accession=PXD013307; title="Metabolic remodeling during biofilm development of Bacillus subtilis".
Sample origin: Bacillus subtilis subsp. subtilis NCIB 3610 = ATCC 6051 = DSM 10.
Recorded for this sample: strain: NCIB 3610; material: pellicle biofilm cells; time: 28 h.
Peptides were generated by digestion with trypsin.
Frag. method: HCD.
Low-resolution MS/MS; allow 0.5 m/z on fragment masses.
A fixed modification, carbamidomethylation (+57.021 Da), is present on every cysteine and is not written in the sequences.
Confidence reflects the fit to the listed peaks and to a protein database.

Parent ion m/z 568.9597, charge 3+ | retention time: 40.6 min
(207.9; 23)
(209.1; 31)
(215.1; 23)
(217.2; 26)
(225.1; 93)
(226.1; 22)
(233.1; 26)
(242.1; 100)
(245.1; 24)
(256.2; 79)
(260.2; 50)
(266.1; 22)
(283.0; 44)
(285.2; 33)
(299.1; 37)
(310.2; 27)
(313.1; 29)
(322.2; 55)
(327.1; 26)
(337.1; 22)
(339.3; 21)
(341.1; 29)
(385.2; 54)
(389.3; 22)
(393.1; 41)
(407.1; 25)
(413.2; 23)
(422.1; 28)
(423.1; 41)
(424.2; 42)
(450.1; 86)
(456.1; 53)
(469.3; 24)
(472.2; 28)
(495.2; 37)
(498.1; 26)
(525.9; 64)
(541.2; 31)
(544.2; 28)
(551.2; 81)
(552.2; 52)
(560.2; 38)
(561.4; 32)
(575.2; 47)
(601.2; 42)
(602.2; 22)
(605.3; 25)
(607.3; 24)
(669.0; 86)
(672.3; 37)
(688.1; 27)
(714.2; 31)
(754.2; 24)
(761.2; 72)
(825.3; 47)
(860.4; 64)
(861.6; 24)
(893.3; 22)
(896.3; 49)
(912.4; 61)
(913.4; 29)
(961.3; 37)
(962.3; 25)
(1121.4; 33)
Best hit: AIALGASCTGMAGHFLK
Confidence: 0.99
Elemental formula: C74H121N21O21S2 | Intensity explained: 36% | Cleavages seen: 12 of 16 | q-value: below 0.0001 | Order taken from the database: A1-I2, G5-A6, G10-M11, L16-K17
Annotation: 242.1 (y2-H2O), 256.2 (b3), 260.2 (y2), 341.1 (a4), 389.3 (y3-H2O), 407.1 (y3), 423.1 (b9^2), 469.3 (a6), 472.2 (y9-H2O^2), 544.2 (y4), 561.4 (y10^2), 601.2 (y5), 602.2 (y5+i), 605.3 (y11^2), 669.0 (y13^2), 672.3 (y6), 761.2 (y15^2), 860.4 (y8), 961.3 (y9), 962.3 (y9+i), 1121.4 (y10)